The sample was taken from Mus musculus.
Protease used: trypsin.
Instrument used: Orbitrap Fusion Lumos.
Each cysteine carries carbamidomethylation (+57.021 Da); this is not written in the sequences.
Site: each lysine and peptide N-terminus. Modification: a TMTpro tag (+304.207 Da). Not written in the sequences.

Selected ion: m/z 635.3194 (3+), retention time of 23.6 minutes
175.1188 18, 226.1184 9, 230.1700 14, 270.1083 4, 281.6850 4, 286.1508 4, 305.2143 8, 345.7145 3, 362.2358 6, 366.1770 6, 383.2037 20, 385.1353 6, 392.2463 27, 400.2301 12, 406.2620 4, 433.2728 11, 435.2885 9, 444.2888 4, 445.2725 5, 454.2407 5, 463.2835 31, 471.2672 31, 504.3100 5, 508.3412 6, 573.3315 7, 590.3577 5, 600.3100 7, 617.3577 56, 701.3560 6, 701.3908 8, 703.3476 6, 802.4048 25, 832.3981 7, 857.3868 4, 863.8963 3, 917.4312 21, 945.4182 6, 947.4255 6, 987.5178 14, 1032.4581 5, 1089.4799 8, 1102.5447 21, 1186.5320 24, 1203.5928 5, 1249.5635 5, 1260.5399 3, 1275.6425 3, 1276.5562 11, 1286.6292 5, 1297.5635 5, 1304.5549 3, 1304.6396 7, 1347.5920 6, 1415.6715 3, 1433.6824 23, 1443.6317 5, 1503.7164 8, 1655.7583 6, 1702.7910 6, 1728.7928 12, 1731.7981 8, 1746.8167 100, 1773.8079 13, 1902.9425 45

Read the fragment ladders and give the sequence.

Since the precursor at m/z 635.3194 has charge 3+, its neutral mass is 1902.936 Da.

y ions, from the C-terminus, starting at water plus a proton (19.018):
y1 175.1188: +156.1010 = R
y3 400.2301: +225.1113 = a gap, perhaps P + Q
y4 471.2672: +71.0371 = A
y5 600.3100: +129.0428 = E
y6 701.3560: +101.0460 = T
y7 802.4048: +101.0488 = T
y8 917.4312: +115.0264 = D
y9 1032.4581: +115.0269 = D
y10 1089.4799: +57.0218 = G
y11 1186.5320: +97.0521 = P
y13 1443.6317: +257.0997 = a gap, perhaps A + W, or C(+57.02) + P, or E + Q
The whole peptide (MH+) lies 460.31 above the last y ion, matching R with the terminal +304.21

From a start of one proton (1.007), the b ions read from the N-terminal end:
b2 590.3577: +589.3504 = a gap, perhaps E + R, or V + W, after taking off the terminal +304.21
b? 987.5178: +397.1601 = a stretch of undetermined residues
b? 1102.5447: +115.0269 = D
b? 1203.5928: +101.0481 = T
b? 1304.6396: +101.0468 = T
b? 1433.6824: +129.0428 = E

Across the two ladders, b 590.3577 to the complement of y 1443.6317: 129.04 = E
Across the two ladders, b 590.3577 to the complement of y 1186.5320: 128.06 = Q

Partial sequence: REQPGDDTTEA[225.1113]R.

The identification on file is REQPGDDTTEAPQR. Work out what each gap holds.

- PQ: calculated 225.111, observed 225.1113
The whole peptide comes to 1902.936 Da, against 1902.936 measured.

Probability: 99%
Fragment assignments: 471.2672 [y(4)+] | 802.4048 [y(7)+] | 1186.5320 [y(11)+] | 1433.6824 [b(10)+] | 917.4312 [y(8)+] | 1102.5447 [b(7)+] | 383.2037 [y(3)-NH3+] | 175.1188 [y(1)+] | 987.5178 [b(6)+] | 400.2301 [y(3)+] | 305.2143 [whole tag] | 1089.4799 [y(10)+] | 701.3908 [b(3)-NH3+] | 600.3100 [y(5)+] | 573.3315 [b(2)-NH3+] | 1304.6396 [b(9)+] | 701.3560 [y(6)+] | 385.1353 [int. PGDD] | 590.3577 [b(2)+] | 454.2407 [y(4)-NH3+] | 1032.4581 [y(9)+] | 1203.5928 [b(8)+] | 1443.6317 [y(13)+] | 1297.5635 [y(12)-NH3+] | 1286.6292 [b(9)-H2O+] | 270.1083 [int. PGD] | 286.1508 [y(2)-NH3+] | 1415.6715 [b(10)-H2O+]